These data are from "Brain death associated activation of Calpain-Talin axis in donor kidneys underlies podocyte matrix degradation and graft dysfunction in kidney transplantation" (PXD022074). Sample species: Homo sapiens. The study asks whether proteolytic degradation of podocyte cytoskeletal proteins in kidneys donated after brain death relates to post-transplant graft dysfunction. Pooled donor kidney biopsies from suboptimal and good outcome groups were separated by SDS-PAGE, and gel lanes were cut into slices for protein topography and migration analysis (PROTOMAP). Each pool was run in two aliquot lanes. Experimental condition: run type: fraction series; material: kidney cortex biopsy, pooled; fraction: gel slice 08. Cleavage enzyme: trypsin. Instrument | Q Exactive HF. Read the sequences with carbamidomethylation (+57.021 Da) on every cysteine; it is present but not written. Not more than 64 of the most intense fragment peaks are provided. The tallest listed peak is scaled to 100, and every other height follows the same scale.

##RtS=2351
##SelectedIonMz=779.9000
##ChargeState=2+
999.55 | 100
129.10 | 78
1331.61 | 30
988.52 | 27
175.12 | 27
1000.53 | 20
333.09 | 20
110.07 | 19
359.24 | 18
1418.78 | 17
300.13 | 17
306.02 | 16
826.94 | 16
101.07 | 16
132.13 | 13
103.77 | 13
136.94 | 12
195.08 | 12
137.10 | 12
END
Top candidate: KVCGDPEVTVDALR [90%]
Modifications: only the fixed ones; Chemical formula: C65H111N19O23S; Theoretical neutral mass: 1557.7821 Da; Precursor mass error: +2.2 ppm; Intensity explained: 36%; Backbone bonds with an ion: 4 of 13; Taxon: Homo sapiens; Neutral mass: 1557.785 Da
Explained peaks: y1 at 175.12, y3 at 359.24, y9 at 999.55, y12 at 1331.61